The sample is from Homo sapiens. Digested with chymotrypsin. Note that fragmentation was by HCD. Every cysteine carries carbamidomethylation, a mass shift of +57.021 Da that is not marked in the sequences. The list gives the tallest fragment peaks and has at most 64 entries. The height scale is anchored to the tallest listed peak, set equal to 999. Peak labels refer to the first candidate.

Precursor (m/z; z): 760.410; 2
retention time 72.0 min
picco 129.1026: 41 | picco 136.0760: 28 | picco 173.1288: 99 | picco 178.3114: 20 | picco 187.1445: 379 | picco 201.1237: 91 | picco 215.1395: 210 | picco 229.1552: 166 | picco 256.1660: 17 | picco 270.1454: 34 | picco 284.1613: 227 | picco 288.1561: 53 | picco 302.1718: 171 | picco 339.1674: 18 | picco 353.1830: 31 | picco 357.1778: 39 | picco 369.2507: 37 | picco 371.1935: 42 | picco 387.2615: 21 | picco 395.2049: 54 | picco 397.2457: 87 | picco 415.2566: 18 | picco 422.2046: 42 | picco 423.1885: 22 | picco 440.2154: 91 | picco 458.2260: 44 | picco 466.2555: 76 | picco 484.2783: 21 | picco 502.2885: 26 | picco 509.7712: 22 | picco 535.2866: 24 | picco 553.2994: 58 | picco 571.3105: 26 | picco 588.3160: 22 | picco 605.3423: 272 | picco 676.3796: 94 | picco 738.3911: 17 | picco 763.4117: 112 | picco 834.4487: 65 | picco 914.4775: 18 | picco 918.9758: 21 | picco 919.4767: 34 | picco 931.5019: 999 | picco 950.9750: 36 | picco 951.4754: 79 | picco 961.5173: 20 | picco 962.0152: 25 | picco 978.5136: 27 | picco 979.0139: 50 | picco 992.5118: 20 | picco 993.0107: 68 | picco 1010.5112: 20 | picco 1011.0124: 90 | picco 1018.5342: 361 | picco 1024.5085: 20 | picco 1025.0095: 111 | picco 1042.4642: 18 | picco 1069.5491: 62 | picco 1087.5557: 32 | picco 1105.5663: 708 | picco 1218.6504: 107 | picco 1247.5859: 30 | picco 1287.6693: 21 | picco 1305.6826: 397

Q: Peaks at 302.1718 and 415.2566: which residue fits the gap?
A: The step is 113.0848; leucine or isoleucine (L/I) has residue mass 113.0841 and matches it.

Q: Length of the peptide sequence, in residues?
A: Length: 15 residues.

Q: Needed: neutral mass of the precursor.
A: From (m/z − 1.00728) × 2 we get 1518.805 Da.

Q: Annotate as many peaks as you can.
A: {"395.2049": "y3", "605.3423": "y5", "676.3796": "y6", "763.4117": "y7", "834.4487": "y8", "931.5019": "y9", "466.2555": "y9^2", "1018.5342": "y10", "509.7712": "y10^2", "1105.5663": "y11", "1218.6504": "y12", "1305.6826": "y13", "215.1395": "b2", "302.1718": "b3", "415.2566": "b4", "502.2885": "b5", "588.3160": "y5-NH3", "914.4775": "y9-NH3", "1087.5557": "y11-H2O", "1287.6693": "y13-H2O", "284.1613": "b3-H2O", "397.2457": "b4-H2O", "484.2783": "b5-H2O", "571.3105": "b6-H2O", "187.1445": "a2", "387.2615": "a4", "173.1288": "IS-CO internal", "201.1237": "IS internal", "270.1454": "SIS-H2O internal", "288.1561": "SIS internal", "136.0760": "imm(Y)"}

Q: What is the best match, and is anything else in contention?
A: {"TISISSPASAPIGRY": "99%"}

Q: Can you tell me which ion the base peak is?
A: m/z 931.5019 corresponds to y9, i.e. the last 9 residues (PASAPIGRY), charge 1+.

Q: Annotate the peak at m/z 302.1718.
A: The ion observed at m/z 302.1718 is b3. It represents the first 3 residues (TIS), charge 1+.